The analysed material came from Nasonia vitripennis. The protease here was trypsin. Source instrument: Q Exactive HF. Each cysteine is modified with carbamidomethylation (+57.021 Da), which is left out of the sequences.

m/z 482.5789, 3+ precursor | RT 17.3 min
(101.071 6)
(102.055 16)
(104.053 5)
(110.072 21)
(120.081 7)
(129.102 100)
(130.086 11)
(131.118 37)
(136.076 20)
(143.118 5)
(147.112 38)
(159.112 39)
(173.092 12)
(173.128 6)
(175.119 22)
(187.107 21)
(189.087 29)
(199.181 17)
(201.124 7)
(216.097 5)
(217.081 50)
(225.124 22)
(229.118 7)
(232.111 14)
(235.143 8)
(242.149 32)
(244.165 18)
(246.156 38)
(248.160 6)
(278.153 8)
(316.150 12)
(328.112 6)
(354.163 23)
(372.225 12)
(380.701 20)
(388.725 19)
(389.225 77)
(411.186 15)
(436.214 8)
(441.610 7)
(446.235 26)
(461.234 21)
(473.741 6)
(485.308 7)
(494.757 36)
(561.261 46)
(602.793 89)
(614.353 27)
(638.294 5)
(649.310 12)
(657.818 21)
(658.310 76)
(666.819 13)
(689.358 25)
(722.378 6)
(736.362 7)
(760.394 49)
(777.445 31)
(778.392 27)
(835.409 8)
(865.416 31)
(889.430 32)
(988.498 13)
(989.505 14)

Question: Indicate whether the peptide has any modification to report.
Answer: The answer is no.

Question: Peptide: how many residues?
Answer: It has 13 residues.

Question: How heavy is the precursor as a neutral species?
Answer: Multiplying (m/z − 1.00728) by 3 gives a neutral mass of 1444.715 Da.

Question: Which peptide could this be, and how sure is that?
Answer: {"IQSEVEAKDAEAR": "99%"}

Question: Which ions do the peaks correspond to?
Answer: 101.071 Q immonium, 102.055 E immonium, 175.119 y1, 225.124 b2-NH3, 242.149 b2, 246.156 y2, 316.150 SEV internal, 380.701 y7++, 436.214 y8-H2O++, 446.235 y4, 494.757 y9++, 561.261 y5, 602.793 y11++, 657.818 y12-H2O++, 658.310 y12-NH3++, 666.819 y12++, 689.358 y6, 760.394 y7, 889.430 y8, 988.498 y9, 989.505 y9 isotope

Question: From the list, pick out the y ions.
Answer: y1, y2, y4, y5, y6, y7, y8, y9, y11 and y12.

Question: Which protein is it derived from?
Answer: Moesin/ezrin/radixin homolog 1 (A0A7M7TEJ8), residues 464 to 476; the same sequence is also encoded elsewhere (other genes: 7).

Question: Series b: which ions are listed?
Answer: b2.

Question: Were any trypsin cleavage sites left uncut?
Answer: The chain stayed uncut after K8, which makes 1.